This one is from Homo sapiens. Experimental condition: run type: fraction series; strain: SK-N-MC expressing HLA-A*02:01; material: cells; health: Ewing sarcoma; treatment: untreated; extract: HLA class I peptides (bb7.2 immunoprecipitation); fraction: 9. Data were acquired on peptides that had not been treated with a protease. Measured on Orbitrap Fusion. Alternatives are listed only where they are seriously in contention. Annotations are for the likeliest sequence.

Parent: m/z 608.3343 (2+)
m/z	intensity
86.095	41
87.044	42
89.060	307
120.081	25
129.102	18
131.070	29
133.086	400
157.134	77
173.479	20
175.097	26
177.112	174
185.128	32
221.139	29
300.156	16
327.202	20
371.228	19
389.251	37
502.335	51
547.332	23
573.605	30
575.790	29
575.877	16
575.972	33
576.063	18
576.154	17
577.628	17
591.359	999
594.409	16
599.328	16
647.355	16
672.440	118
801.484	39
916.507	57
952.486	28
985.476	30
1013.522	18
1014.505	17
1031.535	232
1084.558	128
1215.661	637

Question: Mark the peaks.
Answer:
| m/z | ion |
|---|---|
| 389.25 | y3 +TRL |
| 502.34 | y4 +L |
| 672.44 | y6 +GL |
| 801.48 | y7 +E |
| 916.51 | y8 +D |
| 1031.54 | y9 +D |
| 185.13 | b2 +AL |
| 300.16 | b3 +D |
| 1084.56 | b10 |
| 1013.52 | y9-H2O |
| 1014.51 | y9-NH3 |
| 157.13 | a2 |
| 599.33 | precursor-H2O²⁺ |
| 1215.66 | precursor |
| 86.10 | imm(L/I) |

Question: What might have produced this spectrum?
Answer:
- ALDDEGLLTRL (prob. 0.99)

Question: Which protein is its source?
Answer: ATP-dependent RNA helicase DHX8 (DHX8, Q14562), residues 966 to 976.

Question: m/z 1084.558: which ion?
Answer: Ion: b10. m/z: 1084.558. Corresponds to the first 10 residues (ALDDEGLLTR), charge 1+.